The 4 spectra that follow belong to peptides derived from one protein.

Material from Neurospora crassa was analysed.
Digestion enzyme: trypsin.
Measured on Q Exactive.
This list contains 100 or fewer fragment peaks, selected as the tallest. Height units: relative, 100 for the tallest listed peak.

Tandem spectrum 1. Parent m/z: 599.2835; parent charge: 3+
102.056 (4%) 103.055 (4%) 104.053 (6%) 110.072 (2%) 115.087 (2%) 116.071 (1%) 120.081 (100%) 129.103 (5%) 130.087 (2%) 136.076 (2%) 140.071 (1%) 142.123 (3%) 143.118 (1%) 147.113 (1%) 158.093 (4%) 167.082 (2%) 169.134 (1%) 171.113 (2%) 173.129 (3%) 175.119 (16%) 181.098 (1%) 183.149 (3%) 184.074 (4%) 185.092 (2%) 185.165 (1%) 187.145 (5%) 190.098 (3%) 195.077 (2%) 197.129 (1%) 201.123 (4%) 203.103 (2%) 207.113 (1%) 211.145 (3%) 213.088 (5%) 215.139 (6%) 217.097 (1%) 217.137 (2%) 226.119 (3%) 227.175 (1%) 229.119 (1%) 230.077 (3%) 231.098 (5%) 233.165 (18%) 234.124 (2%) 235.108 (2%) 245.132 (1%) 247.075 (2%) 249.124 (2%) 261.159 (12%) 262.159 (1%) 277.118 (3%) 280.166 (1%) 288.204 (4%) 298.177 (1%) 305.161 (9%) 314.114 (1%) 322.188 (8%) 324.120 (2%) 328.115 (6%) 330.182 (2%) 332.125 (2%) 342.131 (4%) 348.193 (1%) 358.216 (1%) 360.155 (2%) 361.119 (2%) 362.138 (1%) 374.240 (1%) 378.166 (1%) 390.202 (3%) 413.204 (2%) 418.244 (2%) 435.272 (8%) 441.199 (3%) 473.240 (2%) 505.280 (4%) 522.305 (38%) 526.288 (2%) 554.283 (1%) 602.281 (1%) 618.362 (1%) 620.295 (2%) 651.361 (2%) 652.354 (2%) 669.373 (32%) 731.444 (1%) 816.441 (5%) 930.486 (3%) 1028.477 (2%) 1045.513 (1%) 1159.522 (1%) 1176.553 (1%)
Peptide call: LFETEMDNFFSLFR (almost certain)
Peak assignments: 175.119: y1, 322.188: y2, 435.272: y3, 522.305: y4, 669.373: y5, 816.441: y6, 930.486: y7, 1045.513: y8, 1176.553: y9, 261.159: b2, 390.202: b3, 620.295: b5, 158.093: y1-NH3, 305.161: y2-NH3, 418.244: y3-NH3, 505.280: y4-NH3, 651.361: y5-H2O, 1028.477: y8-NH3, 1159.522: y9-NH3, 473.240: b4-H2O, 602.281: b5-H2O, 233.165: a2, 173.129: SL-CO internal, 201.123: SL internal, 203.103: ET-CO internal, 207.113: FS-CO internal, 213.088: ET-H2O internal, 217.097: FS-H2O internal, 230.077: DN internal, 231.098: ET internal, 235.108: FS internal, 247.075: MD internal, 249.124: FE-CO internal, 277.118: FE internal, 330.182: FSL-H2O internal, 348.193: FSL internal, 360.155: FET-H2O internal, 361.119: MDN internal, 362.138: TEM internal, 378.166: FET internal, 102.056: immonium E, 104.053: immonium M, 120.081: immonium F

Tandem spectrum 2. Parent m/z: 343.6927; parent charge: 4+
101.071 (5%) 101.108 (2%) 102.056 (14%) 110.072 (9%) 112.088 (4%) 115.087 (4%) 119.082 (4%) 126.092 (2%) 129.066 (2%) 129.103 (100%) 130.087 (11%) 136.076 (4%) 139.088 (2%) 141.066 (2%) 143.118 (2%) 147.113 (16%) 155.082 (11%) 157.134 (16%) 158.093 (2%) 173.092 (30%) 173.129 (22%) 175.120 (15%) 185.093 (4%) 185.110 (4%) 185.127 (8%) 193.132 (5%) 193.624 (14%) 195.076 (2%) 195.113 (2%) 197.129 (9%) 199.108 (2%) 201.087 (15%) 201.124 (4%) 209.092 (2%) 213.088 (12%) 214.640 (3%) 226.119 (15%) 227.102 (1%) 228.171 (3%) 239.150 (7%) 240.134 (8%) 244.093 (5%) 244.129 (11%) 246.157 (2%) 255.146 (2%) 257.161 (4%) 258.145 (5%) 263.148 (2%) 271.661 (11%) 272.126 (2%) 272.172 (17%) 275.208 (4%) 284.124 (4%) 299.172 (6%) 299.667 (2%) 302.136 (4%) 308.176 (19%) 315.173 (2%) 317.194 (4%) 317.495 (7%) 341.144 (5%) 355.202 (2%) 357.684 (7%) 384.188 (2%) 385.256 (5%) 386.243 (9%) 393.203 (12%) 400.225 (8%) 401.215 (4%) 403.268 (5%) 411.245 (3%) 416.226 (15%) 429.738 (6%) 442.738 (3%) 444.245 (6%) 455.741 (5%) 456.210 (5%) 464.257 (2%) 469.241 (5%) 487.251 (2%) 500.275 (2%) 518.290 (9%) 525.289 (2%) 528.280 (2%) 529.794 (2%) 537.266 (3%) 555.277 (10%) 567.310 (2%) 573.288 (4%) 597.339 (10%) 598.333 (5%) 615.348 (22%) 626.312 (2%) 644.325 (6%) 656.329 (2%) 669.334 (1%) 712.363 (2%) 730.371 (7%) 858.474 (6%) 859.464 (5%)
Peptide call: LAETVKDPDQKK (almost certain)
Peak assignments: 147.113: y1, 275.208: y2, 403.268: y3, 518.290: y4, 615.348: y5, 308.176: y5(2+), 730.371: y6, 244.129: y6(3+), 858.474: y7, 429.738: y7(2+), 529.794: y9(2+), 185.127: b2, 129.103: y1-H2O, 130.087: y1-NH3, 385.256: y3-H2O, 386.243: y3-NH3, 193.624: y3-NH3(2+), 500.275: y4-H2O, 597.339: y5-H2O, 299.172: y5-H2O(2+), 299.667: y5-NH3(2+), 712.363: y6-H2O, 157.134: a2, 284.124: AET-H2O internal, 302.136: AET internal, 341.144: PDQ internal, 444.245: TVKD internal, 456.210: KDPD internal, 469.241: PDQK internal, 101.071: immonium Q, 101.108: immonium K, 102.056: immonium E

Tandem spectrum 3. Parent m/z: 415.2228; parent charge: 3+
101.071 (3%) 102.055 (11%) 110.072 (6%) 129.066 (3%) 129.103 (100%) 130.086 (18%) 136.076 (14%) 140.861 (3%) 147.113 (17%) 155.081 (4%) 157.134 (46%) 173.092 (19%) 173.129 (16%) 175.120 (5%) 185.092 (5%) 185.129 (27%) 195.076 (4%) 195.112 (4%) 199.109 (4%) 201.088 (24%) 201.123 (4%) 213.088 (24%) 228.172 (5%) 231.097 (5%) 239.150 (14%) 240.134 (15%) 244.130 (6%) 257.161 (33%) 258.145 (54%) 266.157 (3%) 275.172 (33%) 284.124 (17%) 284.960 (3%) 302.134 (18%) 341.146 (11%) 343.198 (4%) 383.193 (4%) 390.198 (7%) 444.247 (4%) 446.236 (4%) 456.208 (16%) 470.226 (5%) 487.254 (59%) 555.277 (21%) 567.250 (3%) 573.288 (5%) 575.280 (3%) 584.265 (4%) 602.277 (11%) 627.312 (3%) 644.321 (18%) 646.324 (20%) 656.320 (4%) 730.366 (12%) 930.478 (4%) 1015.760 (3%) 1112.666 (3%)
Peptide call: LAETVKDPDQK (almost certain)
Peak assignments: 147.113: y1, 275.172: y2, 390.198: y3, 487.254: y4, 244.130: y4(2+), 602.277: y5, 730.366: y6, 930.478: y8, 185.129: b2, 129.103: y1-H2O, 130.086: y1-NH3, 257.161: y2-H2O, 258.145: y2-NH3, 470.226: y4-NH3, 584.265: y5-H2O, 157.134: a2, 284.124: AET-H2O internal, 302.134: AET internal, 341.146: PDQ internal, 343.198: VKD internal, 444.247: TVKD internal, 456.208: KDPD internal, 101.071: immonium Q, 102.055: immonium E

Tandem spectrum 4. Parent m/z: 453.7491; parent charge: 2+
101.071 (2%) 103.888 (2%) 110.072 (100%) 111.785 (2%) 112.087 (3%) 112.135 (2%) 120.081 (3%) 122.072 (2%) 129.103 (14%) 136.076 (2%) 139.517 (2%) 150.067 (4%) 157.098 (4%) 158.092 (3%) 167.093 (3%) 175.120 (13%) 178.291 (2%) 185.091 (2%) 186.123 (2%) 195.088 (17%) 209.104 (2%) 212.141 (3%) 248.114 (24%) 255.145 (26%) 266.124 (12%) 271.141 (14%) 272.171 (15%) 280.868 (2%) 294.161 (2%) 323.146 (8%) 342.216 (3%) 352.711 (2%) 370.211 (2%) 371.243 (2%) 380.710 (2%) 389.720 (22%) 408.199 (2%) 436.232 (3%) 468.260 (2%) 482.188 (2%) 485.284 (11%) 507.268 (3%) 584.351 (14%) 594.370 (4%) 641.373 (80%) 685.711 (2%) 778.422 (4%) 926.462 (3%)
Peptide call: GAHGVNVPR (almost certain)
Peak assignments: 175.120: y1, 272.171: y2, 371.243: y3, 485.284: y4, 584.351: y5, 641.373: y6, 778.422: y7, 389.720: y7(2+), 266.124: b3, 323.146: b4, 158.092: y1-NH3, 255.145: y2-NH3, 468.260: y4-NH3, 248.114: b3-H2O, 101.071: a2, 129.103: GV-CO internal, 157.098: GV internal, 167.093: HG-CO internal, 195.088: HG internal, 209.104: AH internal, 271.141: GVN internal, 370.211: GVNV internal, 408.199: HGVN internal, 110.072: immonium H, 112.087: immonium R-NH3

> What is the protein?
UTP--glucose-1-phosphate uridylyltransferase (NCU02797, Q7SEL5).

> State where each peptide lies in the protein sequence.
LAETVKDPDQK (55-65), LAETVKDPDQKK (55-66), LFETEMDNFFSLFR (67-80), GAHGVNVPR (395-403).

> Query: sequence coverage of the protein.
7% (35 of 521 residues).